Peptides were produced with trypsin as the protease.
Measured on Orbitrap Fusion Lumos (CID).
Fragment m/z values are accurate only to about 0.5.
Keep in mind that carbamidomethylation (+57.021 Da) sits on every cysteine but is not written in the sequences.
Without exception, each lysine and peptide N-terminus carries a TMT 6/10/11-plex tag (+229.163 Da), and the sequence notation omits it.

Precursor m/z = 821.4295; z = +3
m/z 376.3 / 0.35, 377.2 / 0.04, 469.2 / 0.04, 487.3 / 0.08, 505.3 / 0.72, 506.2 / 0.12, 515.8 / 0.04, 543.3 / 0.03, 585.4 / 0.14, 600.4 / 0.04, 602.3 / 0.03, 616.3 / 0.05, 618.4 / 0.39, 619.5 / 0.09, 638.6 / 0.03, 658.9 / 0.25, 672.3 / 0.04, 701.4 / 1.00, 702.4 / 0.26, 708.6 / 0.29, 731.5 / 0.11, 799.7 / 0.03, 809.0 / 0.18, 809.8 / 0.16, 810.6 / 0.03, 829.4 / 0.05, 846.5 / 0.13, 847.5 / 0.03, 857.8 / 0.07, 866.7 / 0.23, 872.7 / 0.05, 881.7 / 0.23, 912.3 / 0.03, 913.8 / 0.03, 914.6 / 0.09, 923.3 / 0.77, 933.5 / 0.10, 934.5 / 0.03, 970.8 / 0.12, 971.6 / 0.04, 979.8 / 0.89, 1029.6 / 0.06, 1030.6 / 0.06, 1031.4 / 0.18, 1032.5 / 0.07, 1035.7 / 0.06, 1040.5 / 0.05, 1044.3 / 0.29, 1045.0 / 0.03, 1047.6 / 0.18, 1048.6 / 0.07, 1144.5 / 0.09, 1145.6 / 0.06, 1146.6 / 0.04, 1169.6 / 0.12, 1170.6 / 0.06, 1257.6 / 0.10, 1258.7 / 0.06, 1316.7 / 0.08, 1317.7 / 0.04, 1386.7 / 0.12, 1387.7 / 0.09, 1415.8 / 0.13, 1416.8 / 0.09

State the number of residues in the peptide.
17 residues.

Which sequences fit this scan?
1. EQDVPNQEFVNSDLLEK (prob. 99%)

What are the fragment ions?
mz,ion
376.3,y1+
377.2,y1+ isotope
469.2,b2-H2O+
487.3,b2+
505.3,y2+
506.2,y2+ isotope
585.4,b8++
600.4,y3-H2O+
602.3,b3+
618.4,y3+
619.5,y3+ isotope
658.9,b9++
701.4,b4+
702.4,b4+ isotope
708.6,b10++
731.5,y4+
809.0,b12++
846.5,y5+
847.5,y5+ isotope
866.7,b13++
881.7,y13++
912.3,b6+
923.3,b14++
933.5,y6+
934.5,y6+ isotope
979.8,b15++
1029.6,y7-H2O+
1030.6,y7-NH3+
1040.5,b7+
1044.3,b16++
1047.6,y7+
1048.6,y7+ isotope
1169.6,b8+
1170.6,b8+ isotope
1316.7,b9+
1317.7,b9+ isotope
1415.8,b10+
1416.8,b10+ isotope

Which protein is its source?
Arylamine N-acetyltransferase 1 (Nat1, P50297), residues 167 to 183.

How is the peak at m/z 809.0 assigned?
m/z 809.0 corresponds to b12++, i.e. the first 12 residues (EQDVPNQEFVNS), charge 2+.

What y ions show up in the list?
y1, y2, y3, y4, y5, y6, y7 and y13.